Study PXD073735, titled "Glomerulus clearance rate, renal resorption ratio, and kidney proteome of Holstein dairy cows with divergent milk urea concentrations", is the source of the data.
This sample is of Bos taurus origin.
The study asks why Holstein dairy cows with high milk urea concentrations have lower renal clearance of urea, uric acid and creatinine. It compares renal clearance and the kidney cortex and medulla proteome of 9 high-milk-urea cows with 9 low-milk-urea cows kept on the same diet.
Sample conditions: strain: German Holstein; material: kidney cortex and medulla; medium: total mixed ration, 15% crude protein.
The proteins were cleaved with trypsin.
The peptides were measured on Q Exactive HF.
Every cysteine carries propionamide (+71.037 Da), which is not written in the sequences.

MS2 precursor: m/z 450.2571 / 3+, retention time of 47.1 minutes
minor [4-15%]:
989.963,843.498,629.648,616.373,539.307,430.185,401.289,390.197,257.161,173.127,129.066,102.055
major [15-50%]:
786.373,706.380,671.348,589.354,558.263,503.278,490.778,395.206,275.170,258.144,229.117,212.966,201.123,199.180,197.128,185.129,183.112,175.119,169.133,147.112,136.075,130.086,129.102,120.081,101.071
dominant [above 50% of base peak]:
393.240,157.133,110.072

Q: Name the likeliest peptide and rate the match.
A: ALSPHNILLDQK - almost certain, 99%

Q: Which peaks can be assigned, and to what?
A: a2 (157.13), imm(H) (110.07), y1-H2O (129.10), y1 (147.11), y8^2 (490.78), y2-NH3 (258.14), y2 (275.17), b2 (185.13), y1-NH3 (130.09), imm(Q) (101.07), y4 (503.28), y7 (843.50), y3 (390.20), y2-H2O (257.16), y5 (616.37), y9^2 (539.31)

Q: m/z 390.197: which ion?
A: The annotation at m/z 390.197 is y3, which stands for the last 3 residues (DQK), charge 1+.